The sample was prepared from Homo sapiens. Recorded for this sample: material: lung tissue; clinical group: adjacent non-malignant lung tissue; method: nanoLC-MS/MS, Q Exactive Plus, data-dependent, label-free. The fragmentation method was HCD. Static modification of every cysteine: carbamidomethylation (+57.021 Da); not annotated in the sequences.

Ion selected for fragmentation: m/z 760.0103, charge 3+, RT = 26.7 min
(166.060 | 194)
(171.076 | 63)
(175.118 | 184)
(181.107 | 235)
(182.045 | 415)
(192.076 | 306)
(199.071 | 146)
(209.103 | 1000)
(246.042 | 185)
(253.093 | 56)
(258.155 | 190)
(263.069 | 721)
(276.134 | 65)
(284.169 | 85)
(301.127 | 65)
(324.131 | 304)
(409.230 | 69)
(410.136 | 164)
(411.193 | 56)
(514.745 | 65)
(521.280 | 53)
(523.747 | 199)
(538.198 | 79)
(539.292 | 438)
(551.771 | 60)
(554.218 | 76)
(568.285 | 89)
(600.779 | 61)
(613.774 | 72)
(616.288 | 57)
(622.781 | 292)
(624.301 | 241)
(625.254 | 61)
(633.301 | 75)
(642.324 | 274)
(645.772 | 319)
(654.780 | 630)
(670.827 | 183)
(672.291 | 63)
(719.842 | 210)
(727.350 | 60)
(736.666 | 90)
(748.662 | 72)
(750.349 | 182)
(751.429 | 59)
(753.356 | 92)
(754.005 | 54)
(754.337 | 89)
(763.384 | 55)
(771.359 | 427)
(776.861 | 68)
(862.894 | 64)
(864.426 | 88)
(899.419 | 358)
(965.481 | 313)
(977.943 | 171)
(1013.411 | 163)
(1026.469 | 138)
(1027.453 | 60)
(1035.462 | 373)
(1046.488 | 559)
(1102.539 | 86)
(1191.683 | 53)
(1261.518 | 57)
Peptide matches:
  AHDTEATATDYHTTSHPGTHK | 0.99
Modifications: none | Molecular formula: C95H140N30O36 | Calculated mass: 2277.0047 Da | Intensity explained: 36% | Species: Homo sapiens | Observed mass: 2277.009 Da
Explained peaks: 181.11 is a2, 209.10 is b2, 284.17 is y2, 324.13 is b3, 521.28 is y5-H2O, 539.29 is y5, 551.77 is y10 2+, 554.22 is b5, 624.30 is y11-H2O 2+, 625.25 is b6, 633.30 is y11 2+, 754.01 is precursor-H2O 3+, 754.34 is precursor-NH3 3+, 763.38 is y7, 776.86 is y14 2+, 862.89 is y16 2+, 864.43 is y8, 965.48 is y9, 977.94 is y18 2+, 1013.41 is b10, 1026.47 is y19-H2O 2+, 1035.46 is y19 2+, 1102.54 is y10